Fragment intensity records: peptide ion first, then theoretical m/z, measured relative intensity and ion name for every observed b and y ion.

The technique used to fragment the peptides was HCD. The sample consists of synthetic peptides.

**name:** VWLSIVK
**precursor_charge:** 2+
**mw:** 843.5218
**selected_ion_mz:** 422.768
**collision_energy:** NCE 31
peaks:
559.38 | 100 [y5]; 745.46 | 51 [y6]; 147.11 | 50 [y1]; 286.15 | 33 [b2]; 246.18 | 27 [y2];
446.30 | 25 [y4]; 359.27 | 6 [y3]; 486.27 | 3 [b4]; 399.24 | 2 [b3]; 373.23 | 1 [y6^2];
280.19 | 1 [y5^2]
$$$$

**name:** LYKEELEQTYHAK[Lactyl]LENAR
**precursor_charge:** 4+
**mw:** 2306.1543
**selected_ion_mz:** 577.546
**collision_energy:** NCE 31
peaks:
873.48 | 100 [y7]; 637.83 | 96 [y10^2]; 505.77 | 92 [y8^2]; 663.33 | 73 [b5]; 489.24 | 71 [y4];
602.33 | 64 [y5]; 802.44 | 64 [y6]; 677.68 | 55 [y16^3]; 951.96 | 47 [y15^2]; 766.38 | 46 [y12^2];
732.03 | 44 [y17^3]; 701.86 | 44 [y11^2]; 360.20 | 40 [y3]; 587.30 | 39 [y9^2]; 1010.54 | 37 [y8];
175.12 | 31 [y1]; 776.42 | 30 [b6]; 887.44 | 23 [y14^2]; 534.29 | 17 [b4]; 1173.60 | 15 [y9];
277.15 | 15 [b2]; 822.92 | 15 [y13^2]; 388.71 | 14 [b6^2]; 246.16 | 12 [y2]; 905.46 | 10 [b7];
453.23 | 10 [b7^2]; 332.17 | 9 [b5^2]; 1274.65 | 9 [y10]; 517.26 | 8 [b8^2]; 437.24 | 6 [y7^2];
405.25 | 5 [b3]; 853.43 | 3 [b13^2]; 401.72 | 3 [y6^2]; 1402.71 | 2 [y11]; 1531.75 | 1 [y12];
1016.01 | 1 [y16^2]; 301.67 | 1 [y5^2]; 1033.52 | 1 [b8]; 909.97 | 1 [b14^2]
$$$$

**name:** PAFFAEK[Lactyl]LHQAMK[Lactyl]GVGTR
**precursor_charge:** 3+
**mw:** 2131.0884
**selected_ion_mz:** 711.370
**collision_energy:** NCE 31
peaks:
169.10 | 100 [b2]; 908.97 | 48 [y15^2]; 1019.53 | 46 [y9]; 316.17 | 45 [b3]; 982.51 | 44 [y16^2];
835.44 | 41 [y14^2]; 1156.59 | 31 [y10]; 891.47 | 31 [y8]; 1018.03 | 27 [y17^2]; 689.39 | 21 [y6];
735.40 | 20 [y12^2]; 820.43 | 20 [y7]; 333.19 | 19 [y3]; 578.80 | 18 [y10^2]; 1269.67 | 18 [y11];
489.28 | 18 [y5]; 175.12 | 15 [y1]; 900.46 | 9 [b15^2]; 976.51 | 9 [b8]; 656.84 | 5 [b11^2];
534.27 | 5 [b5]; 463.23 | 4 [b4]; 557.29 | 3 [b9^2]; 799.92 | 3 [y13^2]; 432.26 | 3 [y4];
276.17 | 1 [y2]; 1113.57 | 1 [b9]; 663.31 | 1 [b6]
$$$$

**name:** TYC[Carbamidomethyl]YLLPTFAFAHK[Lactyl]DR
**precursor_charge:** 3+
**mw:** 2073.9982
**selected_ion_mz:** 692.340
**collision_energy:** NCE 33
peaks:
1261.63 | 100 [y10]; 631.32 | 65 [y10^2]; 916.46 | 28 [y7]; 698.36 | 27 [y5]; 845.43 | 26 [y6];
175.12 | 25 [y1]; 1164.58 | 23 [y9]; 627.32 | 21 [y4]; 265.12 | 21 [b2]; 687.86 | 19 [y11^2];
1063.53 | 18 [y8]; 582.79 | 8 [y9^2]; 1374.72 | 7 [y11]; 423.22 | 7 [y6^2]; 744.40 | 6 [y12^2];
490.26 | 6 [y3]; 290.15 | 5 [y2]; 314.16 | 5 [y4^2]; 1487.80 | 4 [y12]; 825.94 | 4 [y13^2]
$$$$